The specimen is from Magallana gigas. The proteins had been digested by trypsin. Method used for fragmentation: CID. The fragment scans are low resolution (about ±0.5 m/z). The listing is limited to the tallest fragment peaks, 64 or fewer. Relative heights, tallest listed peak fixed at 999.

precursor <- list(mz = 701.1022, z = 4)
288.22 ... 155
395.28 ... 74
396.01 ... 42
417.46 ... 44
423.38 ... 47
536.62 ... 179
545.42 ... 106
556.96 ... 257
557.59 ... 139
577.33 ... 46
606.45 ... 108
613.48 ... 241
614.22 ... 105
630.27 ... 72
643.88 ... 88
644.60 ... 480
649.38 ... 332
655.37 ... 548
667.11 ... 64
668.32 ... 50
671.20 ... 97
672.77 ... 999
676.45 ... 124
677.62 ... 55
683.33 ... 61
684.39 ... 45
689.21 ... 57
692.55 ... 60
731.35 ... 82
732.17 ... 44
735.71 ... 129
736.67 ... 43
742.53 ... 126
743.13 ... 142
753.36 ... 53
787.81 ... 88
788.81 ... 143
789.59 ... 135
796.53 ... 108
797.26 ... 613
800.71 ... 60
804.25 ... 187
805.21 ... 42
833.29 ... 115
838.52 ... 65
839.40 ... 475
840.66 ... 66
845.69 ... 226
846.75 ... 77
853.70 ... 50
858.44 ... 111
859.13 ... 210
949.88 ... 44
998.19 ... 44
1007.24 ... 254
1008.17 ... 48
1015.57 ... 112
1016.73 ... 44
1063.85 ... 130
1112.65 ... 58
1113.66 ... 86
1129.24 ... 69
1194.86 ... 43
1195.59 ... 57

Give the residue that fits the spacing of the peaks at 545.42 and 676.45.
Observed 131.03, residue mass 131.04, matched to methionine (M).

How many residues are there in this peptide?
23 residues long.

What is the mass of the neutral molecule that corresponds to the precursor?
2800.380 Da, from (m/z − 1.00728) × 4.

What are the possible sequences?
DIGKYFDEQVHEDLPPEIMKELR
Estimated confidence: almost certain, 99%

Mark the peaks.
y16^3+ 655.37, b7 839.40, y9^2+ 556.96, b17^2+ 1007.24, y10^2+ 613.48, b14^2+ 845.69, y13^2+ 804.25, y13^3+ 536.62, y2 288.22, b13^2+ 788.81, b18^2+ 1063.85, y12^2+ 735.71, y18^3+ 742.53, y5 676.45, y8 1015.57, y21^3+ 858.44, y4 545.42, y11^2+ 671.20, b12^2+ 731.35, y6^2+ 395.28, b19^2+ 1129.24, y9 1112.65, b10 1195.59, y5 isotope 677.62, y14^2+ 853.70, b5 577.33, y8 isotope 1016.73, y19^2+ 1194.86

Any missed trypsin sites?
Yes: after K4 and K20 (2 in all).

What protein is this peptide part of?
phosphoenolpyruvate carboxykinase (GTP) (A0A8W8KGD5), residues 629 to 651; it is shared, with other genes numbering 4.

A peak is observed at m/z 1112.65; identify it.
m/z 1112.65 represents y9, namely the last 9 residues (PPEIMKELR), charge 1+.

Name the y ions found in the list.
y2, y4, y5, y6, y8, y9, y10, y11, y12, y13, y14, y16, y18, y19 and y21.